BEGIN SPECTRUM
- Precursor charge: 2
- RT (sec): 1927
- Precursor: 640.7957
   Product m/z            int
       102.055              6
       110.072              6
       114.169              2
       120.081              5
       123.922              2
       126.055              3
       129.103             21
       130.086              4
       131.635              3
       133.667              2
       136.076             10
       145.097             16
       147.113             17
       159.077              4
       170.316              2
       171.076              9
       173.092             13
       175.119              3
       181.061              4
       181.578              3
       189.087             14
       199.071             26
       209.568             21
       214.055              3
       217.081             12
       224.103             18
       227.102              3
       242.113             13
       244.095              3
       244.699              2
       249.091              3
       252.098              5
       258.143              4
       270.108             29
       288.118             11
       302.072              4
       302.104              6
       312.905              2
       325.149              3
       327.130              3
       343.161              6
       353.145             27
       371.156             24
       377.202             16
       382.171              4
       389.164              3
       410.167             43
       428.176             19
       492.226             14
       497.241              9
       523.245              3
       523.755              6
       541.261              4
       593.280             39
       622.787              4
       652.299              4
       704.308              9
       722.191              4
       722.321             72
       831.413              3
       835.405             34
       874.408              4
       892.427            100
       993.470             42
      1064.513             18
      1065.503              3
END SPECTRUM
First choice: ESATGLETDTEK
Reliability: 99%
Also possible: none found
PTMs: none
Precursor error: -0.9 ppm
Cleavages seen: 9 of 11
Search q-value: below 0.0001
Observed mass: 1279.577 Da
Stretches of unproven order: E1-S2, T10-E11
Annotation: a1 (102.06), y1-H2O (129.10), y1-NH3 (130.09), internal AT-CO (145.10), y1 (147.11), internal SA (159.08), internal AT (173.09), a2 (189.09), b2-H2O (199.07), b2 (217.08), y2-H2O (258.14), b3-H2O (270.11), b3 (288.12), y6-NH3++ (353.15), b4-H2O (371.16), y3 (377.20), b4 (389.16), b5-H2O (428.18), y4 (492.23), y9++ (497.24), y10-H2O++ (523.76), b6-H2O (541.26), y5 (593.28), y6-H2O (704.31), y6 (722.32), y7 (835.41), y8-H2O (874.41), y8 (892.43), y9 (993.47), y10 (1064.51)

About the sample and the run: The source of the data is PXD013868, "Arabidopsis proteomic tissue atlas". Material from Arabidopsis thaliana was analysed. Recorded for this sample: strain: Columbia-0; genotype: wild type. The peptides result from digestion with trypsin. The spectra come from Q Exactive HF, and fragmentation was by HCD.